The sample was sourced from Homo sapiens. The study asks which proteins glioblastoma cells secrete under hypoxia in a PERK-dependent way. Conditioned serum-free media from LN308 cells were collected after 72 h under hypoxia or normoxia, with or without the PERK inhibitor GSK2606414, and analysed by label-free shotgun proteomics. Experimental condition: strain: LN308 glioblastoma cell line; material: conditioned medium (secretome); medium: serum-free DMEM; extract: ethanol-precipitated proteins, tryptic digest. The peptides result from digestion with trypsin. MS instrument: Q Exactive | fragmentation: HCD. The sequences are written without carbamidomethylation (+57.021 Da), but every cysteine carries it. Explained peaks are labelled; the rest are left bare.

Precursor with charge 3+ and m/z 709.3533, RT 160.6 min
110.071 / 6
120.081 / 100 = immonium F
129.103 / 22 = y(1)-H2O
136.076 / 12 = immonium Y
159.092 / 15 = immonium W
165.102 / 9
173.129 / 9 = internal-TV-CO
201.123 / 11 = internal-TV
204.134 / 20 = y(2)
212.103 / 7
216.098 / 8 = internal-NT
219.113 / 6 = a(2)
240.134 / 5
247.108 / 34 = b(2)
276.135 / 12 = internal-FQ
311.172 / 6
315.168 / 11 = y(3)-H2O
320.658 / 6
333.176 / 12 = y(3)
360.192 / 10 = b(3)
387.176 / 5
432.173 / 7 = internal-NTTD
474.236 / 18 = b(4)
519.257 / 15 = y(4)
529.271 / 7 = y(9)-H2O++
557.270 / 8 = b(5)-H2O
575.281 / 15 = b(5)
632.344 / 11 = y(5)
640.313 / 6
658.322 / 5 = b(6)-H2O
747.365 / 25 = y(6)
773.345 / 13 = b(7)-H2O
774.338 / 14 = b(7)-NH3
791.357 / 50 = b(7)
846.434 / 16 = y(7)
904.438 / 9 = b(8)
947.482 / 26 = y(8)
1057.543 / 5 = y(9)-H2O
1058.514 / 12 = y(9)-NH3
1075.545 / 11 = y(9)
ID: (+26.02)-YGINTTDIFQTVDLWEGK
P(correct): 90%
Close rivals: none
Monoisotopic mass: 2125.0368 Da; Precursor error: +0.6 ppm; Intensity explained: 92%; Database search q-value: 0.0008; Protein match: Transgelin-2 (TAGLN2, P37802); Measured neutral mass: 2125.038 Da; Order not shown by the fragments: Y1-G2, T6-D7, G17-K18